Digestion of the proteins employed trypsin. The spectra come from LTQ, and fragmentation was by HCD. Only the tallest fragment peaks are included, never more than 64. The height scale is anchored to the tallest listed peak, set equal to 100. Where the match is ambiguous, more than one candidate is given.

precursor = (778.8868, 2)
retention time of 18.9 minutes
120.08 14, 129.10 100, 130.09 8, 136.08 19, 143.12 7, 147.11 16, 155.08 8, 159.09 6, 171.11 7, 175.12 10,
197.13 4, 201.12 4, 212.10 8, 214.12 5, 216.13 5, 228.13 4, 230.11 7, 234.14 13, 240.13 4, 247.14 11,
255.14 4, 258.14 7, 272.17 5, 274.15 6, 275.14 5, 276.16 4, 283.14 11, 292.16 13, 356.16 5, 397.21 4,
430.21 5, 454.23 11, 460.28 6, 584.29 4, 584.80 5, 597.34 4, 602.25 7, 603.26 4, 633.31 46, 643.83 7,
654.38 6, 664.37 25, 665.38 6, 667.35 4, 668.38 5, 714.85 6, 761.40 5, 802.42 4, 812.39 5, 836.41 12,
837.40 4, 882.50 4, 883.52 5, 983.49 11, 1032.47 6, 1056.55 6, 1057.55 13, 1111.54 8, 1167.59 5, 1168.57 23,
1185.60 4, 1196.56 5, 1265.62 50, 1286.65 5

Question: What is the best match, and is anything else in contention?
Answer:
1. KYPGGAFD[+57.0215]PLGYSK (confidence 90%)

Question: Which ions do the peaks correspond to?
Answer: {"120.08": "imm. F", "129.10": "y(1)-H2O+", "130.09": "y(1)-NH3+", "136.08": "imm. Y", "143.12": "internal-LG-CO", "147.11": "y(1)+", "155.08": "internal-PG", "171.11": "internal-LG", "212.10": "internal-PGG", "216.13": "y(2)-H2O+", "234.14": "y(2)+", "274.15": "b(2)-H2O+", "275.14": "b(2)-NH3+", "283.14": "internal-PGGA", "292.16": "b(2)+", "397.21": "y(3)+", "430.21": "internal-PGGAF", "454.23": "y(4)+", "602.25": "internal-PGGAFD[+57.0215]", "633.31": "y(12)++", "664.37": "y(6)+", "714.85": "y(13)++", "836.41": "y(7)+", "983.49": "y(8)+", "1111.54": "y(10)+", "1168.57": "y(11)+", "1265.62": "y(12)+"}

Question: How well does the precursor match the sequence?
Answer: A theoretical m/z of 778.8908 puts the error at -5.2 ppm.